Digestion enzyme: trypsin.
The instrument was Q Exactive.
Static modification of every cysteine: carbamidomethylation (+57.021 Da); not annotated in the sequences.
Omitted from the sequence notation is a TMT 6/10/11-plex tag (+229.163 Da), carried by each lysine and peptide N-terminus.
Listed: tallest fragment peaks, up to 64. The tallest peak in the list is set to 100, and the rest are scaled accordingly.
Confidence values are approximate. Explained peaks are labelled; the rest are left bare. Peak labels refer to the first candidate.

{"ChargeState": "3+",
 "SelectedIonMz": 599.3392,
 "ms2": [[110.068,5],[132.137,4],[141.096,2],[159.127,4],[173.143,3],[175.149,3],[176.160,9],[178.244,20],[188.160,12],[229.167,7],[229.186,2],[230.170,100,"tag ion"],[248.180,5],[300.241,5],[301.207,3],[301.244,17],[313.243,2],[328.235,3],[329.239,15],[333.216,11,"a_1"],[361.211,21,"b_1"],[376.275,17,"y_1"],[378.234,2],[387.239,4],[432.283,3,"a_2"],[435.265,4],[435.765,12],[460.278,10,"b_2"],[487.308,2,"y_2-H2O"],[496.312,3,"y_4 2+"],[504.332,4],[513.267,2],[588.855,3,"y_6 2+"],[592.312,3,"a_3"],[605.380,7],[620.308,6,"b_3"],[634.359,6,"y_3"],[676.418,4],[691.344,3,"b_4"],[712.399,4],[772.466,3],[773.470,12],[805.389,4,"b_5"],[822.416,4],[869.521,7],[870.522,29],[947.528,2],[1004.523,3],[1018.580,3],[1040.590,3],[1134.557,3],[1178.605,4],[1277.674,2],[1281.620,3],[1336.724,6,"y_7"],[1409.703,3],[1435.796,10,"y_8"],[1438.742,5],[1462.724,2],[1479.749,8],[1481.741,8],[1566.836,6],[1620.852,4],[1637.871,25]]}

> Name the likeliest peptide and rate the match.
#1 MVCANKEEK - very strong